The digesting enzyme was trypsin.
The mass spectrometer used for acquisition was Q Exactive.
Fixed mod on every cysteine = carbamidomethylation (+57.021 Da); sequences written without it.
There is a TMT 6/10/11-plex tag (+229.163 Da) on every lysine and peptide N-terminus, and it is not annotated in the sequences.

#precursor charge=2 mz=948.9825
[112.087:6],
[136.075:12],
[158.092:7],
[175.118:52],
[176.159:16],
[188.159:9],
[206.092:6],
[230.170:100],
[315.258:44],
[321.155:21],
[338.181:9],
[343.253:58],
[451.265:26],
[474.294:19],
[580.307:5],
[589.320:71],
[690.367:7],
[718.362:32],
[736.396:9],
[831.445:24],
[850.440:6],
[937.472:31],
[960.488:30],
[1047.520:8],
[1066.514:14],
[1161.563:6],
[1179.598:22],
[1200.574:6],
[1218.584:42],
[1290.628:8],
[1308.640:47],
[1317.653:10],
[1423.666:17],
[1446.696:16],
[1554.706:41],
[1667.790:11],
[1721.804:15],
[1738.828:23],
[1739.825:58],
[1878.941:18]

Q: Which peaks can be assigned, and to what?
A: y1 +R at 175.118, y2 +Y at 338.181, y3 +I at 451.265, y4 +E at 580.307, y6 +GV at 736.396, y7 +N at 850.440, y8 +S at 937.472, y9 +E at 1066.514, y10 +L at 1179.598, y11 +E at 1308.640, y12 +D at 1423.666, y13 +M at 1554.706, b1 +I at 343.253, b2 +M at 474.294, b3 +D at 589.320, b4 +E at 718.362, b5 +L at 831.445, b6 +E at 960.488, b7 +S at 1047.520, b8 +N at 1161.563, b9 +G at 1218.584, b10 +V at 1317.653, b11 +E at 1446.696, y1-NH3 at 158.092, y2-NH3 at 321.155, y11-H2O at 1290.628, b9-H2O at 1200.574, a1 at 315.258, a4 at 690.367, imm R-NH3 at 112.087, imm Y at 136.075, cleaved tag at 230.170

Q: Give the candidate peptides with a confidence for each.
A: IMDELESNGVEIYR (99%)

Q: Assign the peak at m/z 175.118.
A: The peak at m/z 175.118 is y1: the last residue (R), charge 1+.

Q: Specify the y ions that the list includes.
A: y1, y2, y3, y4, y6, y7, y8, y9, y10, y11, y12 and y13.

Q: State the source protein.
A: Septin (NEMVEDRAFT_v1g169560, A7SE59), residues 203 to 216.

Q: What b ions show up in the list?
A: b1, b2, b3, b4, b5, b6, b7, b8, b9, b10 and b11.